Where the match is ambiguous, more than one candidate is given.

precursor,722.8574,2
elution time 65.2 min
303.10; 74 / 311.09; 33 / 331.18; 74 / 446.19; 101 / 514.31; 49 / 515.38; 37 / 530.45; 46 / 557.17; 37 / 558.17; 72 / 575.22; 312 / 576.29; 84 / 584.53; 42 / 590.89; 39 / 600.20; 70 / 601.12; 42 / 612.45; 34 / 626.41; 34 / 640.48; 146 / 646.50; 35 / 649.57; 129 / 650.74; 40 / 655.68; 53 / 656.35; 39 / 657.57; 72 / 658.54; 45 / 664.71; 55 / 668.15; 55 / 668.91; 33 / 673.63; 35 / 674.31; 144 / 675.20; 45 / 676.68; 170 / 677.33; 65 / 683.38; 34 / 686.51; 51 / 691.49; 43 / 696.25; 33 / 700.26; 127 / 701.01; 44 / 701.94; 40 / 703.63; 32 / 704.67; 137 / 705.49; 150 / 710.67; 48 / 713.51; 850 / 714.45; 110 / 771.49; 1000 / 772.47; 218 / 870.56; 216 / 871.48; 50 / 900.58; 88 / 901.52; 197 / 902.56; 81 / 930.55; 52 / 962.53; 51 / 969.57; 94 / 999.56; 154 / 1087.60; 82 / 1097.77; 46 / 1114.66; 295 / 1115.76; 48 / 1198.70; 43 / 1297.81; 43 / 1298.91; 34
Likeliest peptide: [+57.0215]-SWDEVPEEIKR (prob. 0.85)
Modified residues: carbamidomethylation on the N-terminus
Elemental formula: C63H97N17O22
Theoretical neutral mass: 1443.6994 Da
Precursor mass error: +0.6 ppm
Matched intensity: 55%
Backbone bonds with an ion: 5 of 10
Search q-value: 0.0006
Protein: Iron-sulfur cluster assembly SufBD family protein SAV0846 (SAV0846, Q99VF9)
Organism: Staphylococcus aureus
Neutral mass: 1443.700 Da
Peak identities: 771.49 = y(6) | 870.56 = y(7) | 999.56 = y(8) | 1114.66 = y(9) | 331.18 = b(2) | 446.19 = b(3) | 575.22 = b(4) | 674.31 = b(5) | 900.58 = b(7) | 557.17 = b(4)-H2O | 303.10 = a(2) | 713.51 = precursor-H2O++ | 576.29 = b(4) iso1 | 675.20 = b(5) iso1 | 772.47 = y(6) iso1 | 871.48 = y(7) iso1 | 1115.76 = y(9) iso1

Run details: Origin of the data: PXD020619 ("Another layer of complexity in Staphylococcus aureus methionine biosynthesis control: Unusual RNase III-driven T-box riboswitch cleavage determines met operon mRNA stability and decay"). In terms of species, the sample is from Staphylococcus aureus subsp. aureus str. Newman. Conditions of this sample: strain: Newman; material: cells; medium: chemically defined medium without methionine; treatment: methionine addition after methionine deprivation; dose: 10 mM methionine; time: 240 min after methionine addition; method: Orbitrap Elite, label-free. Digestion was done with trypsin. The method of fragmentation was CID. The fragment scans are low resolution (about ±0.5 m/z).